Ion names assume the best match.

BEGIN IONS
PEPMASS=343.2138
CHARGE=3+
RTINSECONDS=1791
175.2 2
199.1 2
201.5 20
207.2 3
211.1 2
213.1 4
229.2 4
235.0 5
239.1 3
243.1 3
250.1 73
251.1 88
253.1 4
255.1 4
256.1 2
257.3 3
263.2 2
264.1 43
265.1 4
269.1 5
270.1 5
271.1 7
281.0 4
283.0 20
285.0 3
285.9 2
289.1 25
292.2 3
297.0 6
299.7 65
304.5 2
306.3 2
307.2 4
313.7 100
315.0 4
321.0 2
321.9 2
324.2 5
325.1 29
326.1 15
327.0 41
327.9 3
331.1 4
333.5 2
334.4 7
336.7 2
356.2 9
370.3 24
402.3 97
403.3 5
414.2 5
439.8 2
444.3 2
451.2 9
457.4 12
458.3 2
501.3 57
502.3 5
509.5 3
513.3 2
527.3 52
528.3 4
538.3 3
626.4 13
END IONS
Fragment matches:
y2	289.1
y3	402.3
y3²⁺	201.5
y4	501.3
y4²⁺	251.1
b4	414.2
b5	527.3
b5²⁺	264.1
b6	626.4
b6²⁺	313.7
b7²⁺	370.3
y2-H2O	271.1
y3 isotope	403.3
y4 isotope	502.3
b5 isotope	528.3
Best candidate: GKDLIVLNR
Assignment confidence: secure
PTMs: none
Chemical formula: C45H82N14O13
Monoisotopic mass: 1026.6186 Da
Precursor mass error: +1.0 ppm
Bonds covered: 4 of 8
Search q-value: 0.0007
Order not fixed by the main ion series: G1-L4, N8-R9

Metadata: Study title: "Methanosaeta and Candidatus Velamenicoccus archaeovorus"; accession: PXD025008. The sample: run type: fraction series; organism: Methanosaeta and Candidatus Velamenicoccus archaeovorus (enrichment culture); material: cells; medium: methanogenic medium with limonene as carbon source; extract: 10 000 S pellet (10kS cells); fraction: gel slice 01. Digestion enzyme: trypsin. Spectra from LTQ Orbitrap Velos, fragmentation method CID. Fragment tolerance: 0.5 m/z.